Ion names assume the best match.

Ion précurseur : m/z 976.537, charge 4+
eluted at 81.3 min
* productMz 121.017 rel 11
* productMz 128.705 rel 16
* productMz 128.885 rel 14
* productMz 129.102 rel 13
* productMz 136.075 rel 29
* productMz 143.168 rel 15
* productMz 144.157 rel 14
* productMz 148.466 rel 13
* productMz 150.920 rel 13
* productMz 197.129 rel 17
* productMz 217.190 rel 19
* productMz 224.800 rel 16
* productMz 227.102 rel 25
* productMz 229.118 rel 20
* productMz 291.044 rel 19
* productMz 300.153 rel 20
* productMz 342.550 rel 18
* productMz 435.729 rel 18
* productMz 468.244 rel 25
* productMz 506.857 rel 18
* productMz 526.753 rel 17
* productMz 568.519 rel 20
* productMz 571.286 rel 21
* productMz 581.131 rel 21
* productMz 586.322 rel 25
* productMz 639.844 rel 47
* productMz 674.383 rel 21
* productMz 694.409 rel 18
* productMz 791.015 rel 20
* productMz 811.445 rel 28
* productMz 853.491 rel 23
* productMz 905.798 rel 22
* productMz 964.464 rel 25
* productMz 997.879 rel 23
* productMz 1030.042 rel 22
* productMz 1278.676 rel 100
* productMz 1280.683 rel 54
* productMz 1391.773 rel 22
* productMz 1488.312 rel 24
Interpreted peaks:
- 1278.68: y11
- 1280.68: y23-H2O++
- 639.84: y11++
- 811.45: y7
- 586.32: b5
- 468.24: QLPE internal
- 1391.77: y12
- 674.38: y6
- 197.13: b2
Likeliest peptide: VPELFVVEPFPAVHHLVSTITAQLPEQLHASDLLR
Chance of being right: 0.60
Observed mass: 3902.119 Da

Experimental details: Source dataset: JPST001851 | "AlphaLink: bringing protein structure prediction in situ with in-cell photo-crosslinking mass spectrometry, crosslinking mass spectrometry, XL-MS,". Source organism: Escherichia coli. Experimental condition: run type: fraction series; strain: K12; material: cells; treatment: photo-leucine labelling and in-cell UV crosslinking; dose: 0.75 mM photo-leucine; time: 22 h growth; medium: M9 minimal medium with 0.2% glucose; extract: membrane fraction, crosslinked peptides enriched by SCX and SEC; fraction: SCX18_SEC6. Proteins were proteolysed with trypsin. Measurements were performed with Orbitrap Fusion Lumos as the instrument.